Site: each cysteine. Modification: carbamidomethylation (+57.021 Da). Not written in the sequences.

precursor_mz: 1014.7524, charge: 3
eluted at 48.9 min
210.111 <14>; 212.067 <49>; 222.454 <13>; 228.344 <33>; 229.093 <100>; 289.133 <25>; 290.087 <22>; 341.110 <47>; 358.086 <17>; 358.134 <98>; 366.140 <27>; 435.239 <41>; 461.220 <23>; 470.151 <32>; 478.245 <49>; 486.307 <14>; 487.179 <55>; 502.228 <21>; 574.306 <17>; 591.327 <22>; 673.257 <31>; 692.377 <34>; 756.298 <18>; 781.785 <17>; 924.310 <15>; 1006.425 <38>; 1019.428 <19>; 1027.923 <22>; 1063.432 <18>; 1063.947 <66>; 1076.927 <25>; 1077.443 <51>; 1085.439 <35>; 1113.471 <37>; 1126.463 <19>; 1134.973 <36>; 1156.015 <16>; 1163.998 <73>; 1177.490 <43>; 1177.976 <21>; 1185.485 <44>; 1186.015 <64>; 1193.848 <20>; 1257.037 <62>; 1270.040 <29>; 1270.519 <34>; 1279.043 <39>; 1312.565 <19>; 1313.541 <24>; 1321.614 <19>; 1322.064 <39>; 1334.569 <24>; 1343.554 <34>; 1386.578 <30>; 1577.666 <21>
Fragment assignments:
- b2-NH3, 212.067
- b2, 229.093
- b3-NH3, 341.110
- b3, 358.134
- y3-NH3, 461.220
- b4-NH3, 470.151
- y3, 478.245
- b4, 487.179
- int WTVD, 502.228
- y4-NH3, 574.306
- y4, 591.327
- b5, 673.257
- y5, 692.377
- b6-H2O, 756.298
- y16-NH3 2+, 1019.428
- y16 2+, 1027.923
- y17-NH3 2+, 1076.927
- y17 2+, 1085.439
- y18-NH3 2+, 1126.463
- y18 2+, 1134.973
- y19 2+, 1185.485
- y20-NH3 2+, 1270.040
- y21-NH3 2+, 1334.569
Suggested sequence: NNEEWTVDSCTECHCQNSVTICK[Carbamyl]K [toss-up, 40%]
Neutral mass: 3041.235 Da

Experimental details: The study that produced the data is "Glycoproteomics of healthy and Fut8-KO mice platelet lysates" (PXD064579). This one is from Mus musculus. Peptides were generated by digestion with trypsin. Peptides were fragmented with HCD and the spectra were recorded on Orbitrap Exploris 480.